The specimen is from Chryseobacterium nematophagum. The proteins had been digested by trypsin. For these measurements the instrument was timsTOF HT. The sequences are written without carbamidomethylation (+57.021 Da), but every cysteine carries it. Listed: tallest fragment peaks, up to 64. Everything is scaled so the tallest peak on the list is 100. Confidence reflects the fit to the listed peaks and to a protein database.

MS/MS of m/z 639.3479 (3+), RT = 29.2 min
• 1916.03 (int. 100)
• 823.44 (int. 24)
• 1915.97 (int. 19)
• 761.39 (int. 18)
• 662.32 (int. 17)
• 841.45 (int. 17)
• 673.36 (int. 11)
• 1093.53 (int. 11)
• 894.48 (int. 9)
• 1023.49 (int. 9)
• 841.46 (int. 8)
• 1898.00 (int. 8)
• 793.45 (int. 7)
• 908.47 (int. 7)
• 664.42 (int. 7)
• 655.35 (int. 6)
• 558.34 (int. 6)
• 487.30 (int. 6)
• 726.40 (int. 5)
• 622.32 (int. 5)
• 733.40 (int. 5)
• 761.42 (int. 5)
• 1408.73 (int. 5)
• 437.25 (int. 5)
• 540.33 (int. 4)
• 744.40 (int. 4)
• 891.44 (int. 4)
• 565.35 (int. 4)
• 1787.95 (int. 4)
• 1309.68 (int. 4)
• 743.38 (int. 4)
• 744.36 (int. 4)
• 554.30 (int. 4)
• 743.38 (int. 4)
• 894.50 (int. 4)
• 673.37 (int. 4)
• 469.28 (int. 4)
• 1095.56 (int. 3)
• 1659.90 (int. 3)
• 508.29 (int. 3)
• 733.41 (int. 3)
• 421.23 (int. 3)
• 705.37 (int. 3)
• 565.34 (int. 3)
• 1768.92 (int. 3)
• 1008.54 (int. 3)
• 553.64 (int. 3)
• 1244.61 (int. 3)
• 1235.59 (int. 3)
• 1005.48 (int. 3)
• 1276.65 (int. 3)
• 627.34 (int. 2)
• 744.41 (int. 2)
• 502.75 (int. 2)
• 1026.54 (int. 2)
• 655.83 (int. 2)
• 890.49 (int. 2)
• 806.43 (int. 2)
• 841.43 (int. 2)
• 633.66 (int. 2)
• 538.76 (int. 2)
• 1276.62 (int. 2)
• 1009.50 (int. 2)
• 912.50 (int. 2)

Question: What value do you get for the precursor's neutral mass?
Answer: 1915.022 Da, the result of (m/z minus 1.00728) times 3.

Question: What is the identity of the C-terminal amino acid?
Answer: Arginine, written R.

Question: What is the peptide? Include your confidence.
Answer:
1. KEHLVEATNTEVKVYR 0.99

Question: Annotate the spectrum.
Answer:
437.25	y3
502.75	b9-18^2+
508.29	b4
565.34	y4
655.35	y11^2+
664.42	y5
761.42	y13^2+
793.45	y6
894.48	y15^2+
894.50	y7
908.47	b8
1005.48	b9-17
1008.54	y8
1235.59	b11-17
1309.68	y11
1408.73	y12
1787.95	y15
1916.03	p

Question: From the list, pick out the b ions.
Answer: b4 and b8.

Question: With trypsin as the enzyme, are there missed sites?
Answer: 2 found, after K1 and K13.

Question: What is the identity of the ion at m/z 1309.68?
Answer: The signal at m/z 1309.68 corresponds to y11, namely the last 11 residues (EATNTEVKVYR), charge 1+.

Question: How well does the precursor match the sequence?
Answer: The computed m/z is 639.3461; the error is therefore +2.9 ppm.